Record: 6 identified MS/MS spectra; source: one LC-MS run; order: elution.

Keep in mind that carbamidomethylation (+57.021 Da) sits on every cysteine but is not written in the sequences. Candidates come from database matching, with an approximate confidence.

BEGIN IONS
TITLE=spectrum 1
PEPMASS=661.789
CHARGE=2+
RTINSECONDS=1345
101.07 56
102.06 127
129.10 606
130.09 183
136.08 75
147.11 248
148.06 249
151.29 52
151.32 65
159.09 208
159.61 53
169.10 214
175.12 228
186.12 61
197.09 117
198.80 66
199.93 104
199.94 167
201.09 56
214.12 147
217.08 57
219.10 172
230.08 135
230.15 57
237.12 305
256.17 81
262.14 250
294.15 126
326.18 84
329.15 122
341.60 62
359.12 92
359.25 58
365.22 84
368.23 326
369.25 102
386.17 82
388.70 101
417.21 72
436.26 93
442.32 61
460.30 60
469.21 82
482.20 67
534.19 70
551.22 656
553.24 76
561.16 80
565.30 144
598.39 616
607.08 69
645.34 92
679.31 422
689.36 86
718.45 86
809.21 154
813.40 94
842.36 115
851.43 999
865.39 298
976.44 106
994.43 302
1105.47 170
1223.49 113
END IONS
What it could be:
1. VNDEWKCEDK - near certain, 99%
Peak labels: 551.22 is y4, 129.10 is y1-H2O, 679.31 is y5, 994.43 is y7, 865.39 is y6, 262.14 is y2, 147.11 is y1, 159.09 is immonium W, 130.09 is y1-NH3, 214.12 is b2, 102.06 is immonium E, 329.15 is b3, 197.09 is b2-NH3, 1223.49 is y9, 359.12 is NDE internal, 534.19 is y4-NH3, 186.12 is a2

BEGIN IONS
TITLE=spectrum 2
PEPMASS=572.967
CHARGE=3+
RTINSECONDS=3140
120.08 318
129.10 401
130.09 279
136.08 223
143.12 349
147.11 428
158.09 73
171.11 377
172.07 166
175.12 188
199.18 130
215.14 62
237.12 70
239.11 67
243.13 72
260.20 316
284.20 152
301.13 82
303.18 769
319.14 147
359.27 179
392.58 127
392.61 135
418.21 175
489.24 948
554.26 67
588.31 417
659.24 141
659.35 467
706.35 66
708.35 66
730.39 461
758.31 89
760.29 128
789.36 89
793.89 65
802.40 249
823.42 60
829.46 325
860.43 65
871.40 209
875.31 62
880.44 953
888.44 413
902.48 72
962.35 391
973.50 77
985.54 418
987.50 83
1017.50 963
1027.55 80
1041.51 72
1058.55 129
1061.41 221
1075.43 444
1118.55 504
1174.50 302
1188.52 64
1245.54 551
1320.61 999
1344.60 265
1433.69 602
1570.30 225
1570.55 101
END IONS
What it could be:
1. NGFLYHGVVAAVADGAR - near certain, 99%
Peak labels: 489.24 is y5, 303.18 is y3, 659.35 is y7, 730.39 is y8, 985.54 is y11, 588.31 is y6, 888.44 is b8, 120.08 is immonium F, 136.08 is immonium Y, 871.40 is b8-NH3, 175.12 is y1, 418.21 is y4, 172.07 is b2, 319.14 is b3, 1058.55 is b10, 789.36 is b7, 987.50 is b9, 301.13 is b3-H2O, 158.09 is y1-NH3, 1041.51 is b10-NH3

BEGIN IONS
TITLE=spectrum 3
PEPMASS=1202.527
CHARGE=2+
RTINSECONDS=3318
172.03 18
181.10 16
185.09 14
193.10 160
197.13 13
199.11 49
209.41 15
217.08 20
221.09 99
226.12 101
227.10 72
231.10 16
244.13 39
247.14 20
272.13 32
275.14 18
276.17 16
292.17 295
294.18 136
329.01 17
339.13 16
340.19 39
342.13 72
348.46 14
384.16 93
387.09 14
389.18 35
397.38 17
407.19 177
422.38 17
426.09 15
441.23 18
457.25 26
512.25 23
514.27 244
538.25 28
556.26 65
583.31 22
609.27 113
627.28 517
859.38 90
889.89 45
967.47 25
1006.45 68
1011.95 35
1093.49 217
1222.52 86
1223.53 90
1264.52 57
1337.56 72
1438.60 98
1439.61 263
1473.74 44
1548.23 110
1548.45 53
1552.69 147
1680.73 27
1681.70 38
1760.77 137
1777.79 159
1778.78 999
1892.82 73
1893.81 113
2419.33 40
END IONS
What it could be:
1. GYYKDPELTDESFTEDGYFK - near certain, 99%
Peak labels: 627.28 is b5, 292.17 is YK internal, 514.27 is y4, 1093.49 is y9, 407.19 is YKD internal, 193.10 is a2, 1777.79 is y15, 1760.77 is y15-NH3, 294.18 is y2, 609.27 is b5-H2O, 221.09 is b2, 1438.60 is y12, 384.16 is b3, 1223.53 is y10+i, 859.38 is y7, 1222.52 is y10, 1892.82 is y16, 1337.56 is y11, 227.10 is PE internal, 342.13 is DPE internal, 1006.45 is y8, 556.26 is PELTD internal, 199.11 is PE-CO internal, 340.19 is PEL internal, 244.13 is KD internal, 1680.73 is y14, 457.25 is y3, 512.25 is b4, 217.08 is TD internal, 441.23 is PELT internal, 276.17 is y2-H2O, 231.10 is TE internal

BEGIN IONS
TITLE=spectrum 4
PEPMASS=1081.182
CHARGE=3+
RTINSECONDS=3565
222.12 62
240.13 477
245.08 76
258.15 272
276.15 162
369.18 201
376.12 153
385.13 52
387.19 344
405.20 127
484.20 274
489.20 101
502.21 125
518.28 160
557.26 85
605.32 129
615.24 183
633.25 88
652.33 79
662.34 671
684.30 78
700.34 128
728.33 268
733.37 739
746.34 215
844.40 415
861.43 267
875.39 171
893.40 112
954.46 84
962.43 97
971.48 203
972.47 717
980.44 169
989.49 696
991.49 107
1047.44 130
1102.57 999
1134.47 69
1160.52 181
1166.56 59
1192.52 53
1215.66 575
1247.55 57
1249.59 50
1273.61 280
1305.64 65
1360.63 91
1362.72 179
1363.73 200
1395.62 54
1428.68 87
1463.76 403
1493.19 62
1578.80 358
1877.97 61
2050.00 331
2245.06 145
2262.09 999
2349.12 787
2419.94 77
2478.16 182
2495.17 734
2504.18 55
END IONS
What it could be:
1. EKEDMIFSPDGDGNKDTFLIQQAGSLEEK - near certain, 99%
Peak labels: 1102.57 is y10, 2262.09 is y21, 2349.12 is y22, 733.37 is y7, 972.47 is y9-NH3, 989.49 is y9, 662.34 is y6, 1215.66 is y11, 240.13 is b2-H2O, 844.40 is y8-NH3, 1463.76 is y13, 1578.80 is y14, 387.19 is b3, 2050.00 is y19, 484.20 is b4-H2O, 258.15 is b2, 728.33 is b6-H2O, 861.43 is y8, 746.34 is b6, 971.48 is y9-H2O, 369.18 is b3-H2O, 1363.73 is y12+i, 615.24 is b5-H2O, 2478.16 is y23-H2O, 1362.72 is y12, 875.39 is b7-H2O, 980.44 is b8, 276.15 is y2, 518.28 is y4, 376.12 is EDM internal, 2245.06 is y21-NH3, 605.32 is y5, 405.20 is y3, 502.21 is b4, 893.40 is b7, 489.20 is EDMI internal, 962.43 is b8-H2O, 633.25 is b5, 245.08 is ED internal, 1877.97 is y17, 1166.56 is y22-NH3²⁺, 1192.52 is b10, 385.13 is PDGD internal

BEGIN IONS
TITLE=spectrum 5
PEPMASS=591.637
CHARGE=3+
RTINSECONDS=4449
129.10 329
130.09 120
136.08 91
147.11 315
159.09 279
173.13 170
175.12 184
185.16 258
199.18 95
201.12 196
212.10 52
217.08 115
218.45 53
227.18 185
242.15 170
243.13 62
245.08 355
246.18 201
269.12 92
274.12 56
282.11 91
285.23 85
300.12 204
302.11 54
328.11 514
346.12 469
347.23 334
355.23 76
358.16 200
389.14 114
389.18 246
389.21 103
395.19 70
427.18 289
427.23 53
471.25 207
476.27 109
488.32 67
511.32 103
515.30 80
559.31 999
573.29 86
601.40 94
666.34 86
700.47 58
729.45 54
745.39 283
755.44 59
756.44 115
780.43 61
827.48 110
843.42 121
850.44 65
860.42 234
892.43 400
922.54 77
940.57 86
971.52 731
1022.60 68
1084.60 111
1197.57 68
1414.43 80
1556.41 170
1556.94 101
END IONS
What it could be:
1. LLEDLESLDWPDSIK - near certain, 99%
Peak labels: 559.31 is y5, 347.23 is y3, 129.10 is y1-H2O, 147.11 is y1, 745.39 is y6, 159.09 is immonium W, 860.42 is y7, 471.25 is b4, 300.12 is PDS internal, 358.16 is LED internal, 227.18 is b2, 130.09 is y1-NH3, 199.18 is a2, 282.11 is PDS-H2O internal

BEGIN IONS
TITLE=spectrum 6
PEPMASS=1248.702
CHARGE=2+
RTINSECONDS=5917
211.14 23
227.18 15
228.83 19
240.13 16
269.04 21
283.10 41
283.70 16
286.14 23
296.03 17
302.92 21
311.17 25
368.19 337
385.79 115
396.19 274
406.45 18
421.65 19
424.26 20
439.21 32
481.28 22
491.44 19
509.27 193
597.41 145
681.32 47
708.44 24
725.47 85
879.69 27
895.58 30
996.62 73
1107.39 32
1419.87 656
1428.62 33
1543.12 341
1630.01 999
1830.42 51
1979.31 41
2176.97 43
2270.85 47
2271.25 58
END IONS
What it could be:
1. [Gln->pyro-Glu]-QGNIIDGWPIPAAAITAVQPLVIR - very likely, 90%
Peak labels: 1630.01 is y16, 1419.87 is y14, 368.19 is a4, 396.19 is b4, 509.27 is b5, 597.41 is y5, 725.47 is y6, 996.62 is y9, 681.32 is b7, 283.10 is b3, 895.58 is y8, 311.17 is PAAA internal, 708.44 is y6-NH3, 286.14 is IDG internal, 211.14 is PI internal, 481.28 is a5, 424.26 is PAAAI internal, 240.13 is PAA internal, 227.18 is II internal

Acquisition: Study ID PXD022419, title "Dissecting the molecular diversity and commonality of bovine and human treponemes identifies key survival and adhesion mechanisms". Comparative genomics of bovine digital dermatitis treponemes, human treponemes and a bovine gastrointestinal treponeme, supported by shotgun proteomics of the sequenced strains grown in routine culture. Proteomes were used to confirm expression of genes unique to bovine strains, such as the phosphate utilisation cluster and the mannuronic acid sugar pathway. Conditions of this sample: organism: Treponema phagedenis; material: cell pellet. Protease for the digest: trypsin. MS/MS acquired on Q Exactive.